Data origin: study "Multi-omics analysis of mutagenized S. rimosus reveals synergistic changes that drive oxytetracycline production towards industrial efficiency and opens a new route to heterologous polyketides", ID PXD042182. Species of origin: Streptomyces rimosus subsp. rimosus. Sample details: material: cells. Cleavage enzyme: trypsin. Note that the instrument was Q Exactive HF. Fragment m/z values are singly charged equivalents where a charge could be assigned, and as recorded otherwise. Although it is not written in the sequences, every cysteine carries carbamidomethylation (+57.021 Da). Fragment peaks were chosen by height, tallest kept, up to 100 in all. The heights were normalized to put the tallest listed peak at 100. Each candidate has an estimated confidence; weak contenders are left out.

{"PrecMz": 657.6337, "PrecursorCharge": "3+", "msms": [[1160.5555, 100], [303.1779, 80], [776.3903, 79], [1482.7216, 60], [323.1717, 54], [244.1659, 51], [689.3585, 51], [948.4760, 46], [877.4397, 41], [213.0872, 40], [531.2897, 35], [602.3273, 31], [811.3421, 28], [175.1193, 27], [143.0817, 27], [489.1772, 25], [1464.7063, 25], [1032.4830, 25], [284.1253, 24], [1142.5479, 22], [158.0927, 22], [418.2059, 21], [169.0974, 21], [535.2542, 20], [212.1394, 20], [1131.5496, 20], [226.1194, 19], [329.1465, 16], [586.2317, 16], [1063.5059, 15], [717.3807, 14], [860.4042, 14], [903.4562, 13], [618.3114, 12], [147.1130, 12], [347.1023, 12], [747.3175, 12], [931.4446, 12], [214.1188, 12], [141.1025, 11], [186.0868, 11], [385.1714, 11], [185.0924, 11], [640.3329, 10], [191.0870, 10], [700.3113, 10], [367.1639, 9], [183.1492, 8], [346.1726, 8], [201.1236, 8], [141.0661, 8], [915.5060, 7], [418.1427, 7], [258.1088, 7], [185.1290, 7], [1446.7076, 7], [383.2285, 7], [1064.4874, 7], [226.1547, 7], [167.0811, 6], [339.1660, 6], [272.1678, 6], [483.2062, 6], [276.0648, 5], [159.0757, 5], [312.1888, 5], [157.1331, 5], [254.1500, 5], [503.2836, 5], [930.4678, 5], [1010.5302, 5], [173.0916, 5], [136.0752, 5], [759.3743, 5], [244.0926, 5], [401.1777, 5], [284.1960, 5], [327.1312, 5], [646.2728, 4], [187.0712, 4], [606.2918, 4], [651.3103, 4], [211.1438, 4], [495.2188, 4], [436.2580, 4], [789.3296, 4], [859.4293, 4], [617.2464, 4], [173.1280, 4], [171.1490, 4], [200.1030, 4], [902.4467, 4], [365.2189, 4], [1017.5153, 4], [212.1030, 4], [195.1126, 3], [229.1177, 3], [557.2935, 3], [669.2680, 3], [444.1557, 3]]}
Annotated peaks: 175.1193 (y1+ +R), 303.1779 (y3+ +GA), 418.2059 (y4+ +D), 531.2897 (y5+ +L), 602.3273 (y6+ +A), 689.3585 (y7+ +S), 776.3903 (y8+ +S), 877.4397 (y9+ +T), 948.4760 (y10+ +A), 1063.5059 (y11+ +D), 1160.5555 (y12+ +P), 1482.7216 (y15+ +PPQ), 143.0817 (b2+ +AA), 214.1188 (b3+ +A), 329.1465 (b4+ +D), 489.1772 (b5+ +C), 586.2317 (b6+ +P), 811.3421 (b8+ +PQ), 158.0927 (y1-NH3+), 401.1777 (y4-NH3+), 859.4293 (y9-H2O+), 930.4678 (y10-H2O+), 931.4446 (y10-NH3+), 1142.5479 (y12-H2O+), 1464.7063 (y15-H2O+), 141.0661 (internal-SA-H2O), 157.1331 (internal-AL-CO), 159.0757 (internal-SA), 173.0916 (internal-AT), 185.0924 (internal-PD-CO), 185.1290 (internal-AL), 187.0712 (internal-AD), 195.1126 (internal-PP), 201.1236 (internal-LD-CO), 213.0872 (internal-PD), 226.1194 (internal-PQ), 229.1177 (internal-LD), 244.0926 (internal-DGA), 258.1088 (internal-AAD), 276.0648 (internal-DC), 284.1253 (internal-PDA), 323.1717 (internal-PPQ), 347.1023 (internal-ADC), 385.1714 (internal-PDAT), 418.1427 (internal-AADC), 444.1557 (internal-ADCP), 483.2062 (internal-CPPQ), 535.2542 (internal-PPQPD), 606.2918 (internal-PPQPDA)
Peptide call: AAADCPPQPDATSSALDGAR, confident, 99%
Monoisotopic mass: 1969.8800 Da
Precursor error: -0.4 ppm
Intensity explained: 71%
Bonds covered: 16 of 19
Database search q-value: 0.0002
Protein: 4-hydroxy-tetrahydrodipicolinate reductase (dapB, A0ABY3YY15)
Location: 159-178
Stretches of unproven order: P7-Q8, G18-A19